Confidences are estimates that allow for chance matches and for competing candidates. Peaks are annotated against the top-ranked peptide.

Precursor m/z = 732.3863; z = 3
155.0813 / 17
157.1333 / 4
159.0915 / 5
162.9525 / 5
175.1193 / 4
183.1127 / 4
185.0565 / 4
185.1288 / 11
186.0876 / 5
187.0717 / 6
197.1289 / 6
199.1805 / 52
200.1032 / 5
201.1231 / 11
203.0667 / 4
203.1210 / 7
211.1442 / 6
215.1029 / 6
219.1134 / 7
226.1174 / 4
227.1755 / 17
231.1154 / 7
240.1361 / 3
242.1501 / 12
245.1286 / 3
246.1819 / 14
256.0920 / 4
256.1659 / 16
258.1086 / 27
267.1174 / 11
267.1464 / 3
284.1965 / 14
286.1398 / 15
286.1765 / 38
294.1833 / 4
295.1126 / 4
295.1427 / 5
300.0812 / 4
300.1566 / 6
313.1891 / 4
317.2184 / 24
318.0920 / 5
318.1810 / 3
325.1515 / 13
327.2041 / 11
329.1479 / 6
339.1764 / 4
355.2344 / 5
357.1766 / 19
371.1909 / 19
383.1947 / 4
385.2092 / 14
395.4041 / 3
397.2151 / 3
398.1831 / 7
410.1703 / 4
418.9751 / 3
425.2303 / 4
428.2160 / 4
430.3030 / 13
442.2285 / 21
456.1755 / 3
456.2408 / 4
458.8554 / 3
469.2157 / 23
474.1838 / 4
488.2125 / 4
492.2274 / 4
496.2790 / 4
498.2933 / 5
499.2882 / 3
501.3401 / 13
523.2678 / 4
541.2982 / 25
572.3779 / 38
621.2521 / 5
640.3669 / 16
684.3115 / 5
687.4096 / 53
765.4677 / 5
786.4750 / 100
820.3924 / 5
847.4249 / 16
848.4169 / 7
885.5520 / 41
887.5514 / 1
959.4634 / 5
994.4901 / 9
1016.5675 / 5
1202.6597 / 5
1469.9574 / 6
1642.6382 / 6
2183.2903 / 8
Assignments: 246.1819 (y2), 317.2184 (y3), 430.3030 (y4), 501.3401 (y5), 572.3779 (y6), 687.4096 (y7), 786.4750 (y8), 885.5520 (y9), 227.1755 (b2), 284.1965 (b3), 498.2933 (b5), 847.4249 (b8), 994.4901 (b9), 199.1805 (a2), 157.1333 (internal AL-CO), 185.0565 (internal DS-H2O), 185.1288 (internal AL), 186.0876 (internal AN), 187.0717 (internal DA), 203.0667 (internal DS), 203.1210 (internal MV-CO), 215.1029 (internal VD), 219.1134 (internal FA), 231.1154 (internal MV), 256.1659 (internal AAL), 258.1086 (internal DAA), 286.1398 (internal VDA), 295.1427 (internal FF), 300.0812 (internal DSD-H2O), 318.0920 (internal DSD), 327.2041 (internal AALA), 355.2344 (internal ALAV), 357.1766 (internal VDAA), 371.1909 (internal DAAL), 385.2092 (internal IGVD), 410.1703 (internal DFF)
Leading candidate: IIGVDSDFFANMVVDAALAVK
Estimated confidence: 0.99
Other candidates: n/a
Molecular formula: C100H159N23O30S
Calculated mass: 2194.1344 Da
Mass error: +1.2 ppm
Matched intensity: 61%
Bond coverage: 13 of 20
Precursor neutral mass: 2194.137 Da

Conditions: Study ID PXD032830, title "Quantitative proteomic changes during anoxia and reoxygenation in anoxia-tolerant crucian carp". Sample conditions: organism: Carassius carassius. Digest: trypsin. Instrument used: Q Exactive.